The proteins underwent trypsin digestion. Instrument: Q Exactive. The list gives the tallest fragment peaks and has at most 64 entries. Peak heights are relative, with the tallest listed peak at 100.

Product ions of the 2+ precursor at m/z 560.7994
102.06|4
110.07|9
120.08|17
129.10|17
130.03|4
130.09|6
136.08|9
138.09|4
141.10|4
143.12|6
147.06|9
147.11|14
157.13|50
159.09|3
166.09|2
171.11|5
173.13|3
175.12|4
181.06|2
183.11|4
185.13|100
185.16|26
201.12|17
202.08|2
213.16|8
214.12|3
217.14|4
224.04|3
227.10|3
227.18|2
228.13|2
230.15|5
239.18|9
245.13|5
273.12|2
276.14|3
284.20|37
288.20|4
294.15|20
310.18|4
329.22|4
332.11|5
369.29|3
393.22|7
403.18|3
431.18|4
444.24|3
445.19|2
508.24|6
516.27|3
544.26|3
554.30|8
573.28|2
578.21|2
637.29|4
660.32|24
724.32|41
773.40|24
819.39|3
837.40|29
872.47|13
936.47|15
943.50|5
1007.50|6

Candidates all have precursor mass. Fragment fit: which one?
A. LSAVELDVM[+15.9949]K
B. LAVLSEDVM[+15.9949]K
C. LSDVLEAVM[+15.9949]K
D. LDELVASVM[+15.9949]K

It is B, LAVLSEDVM[+15.9949]K.

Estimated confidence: 99%
Peak annotations:
185.13	b2
157.13	a2
724.32	y6
284.20	b3
837.40	y7
185.16	int. VL-CO
773.40	y7-CH4SO
660.32	y6-CH4SO
294.15	y2
201.12	int. LS
129.10	y1-H2O
936.47	y8
147.11	y1
872.47	y8-CH4SO
213.16	int. VL
393.22	y3
130.09	y1-NH3
508.24	y4
1007.50	y9
143.12	int. AV-CO
230.15	y2-CH4SO
332.11	int. SED
171.11	int. AV
329.22	y3-CH4SO
431.18	int. SEDV
637.29	y5
102.06	imm(E)
183.11	int. LS-H2O
276.14	y2-H2O
819.39	y7-H2O
444.24	y4-CH4SO
173.13	int. LS-CO
445.19	int. LSED
573.28	y5-CH4SO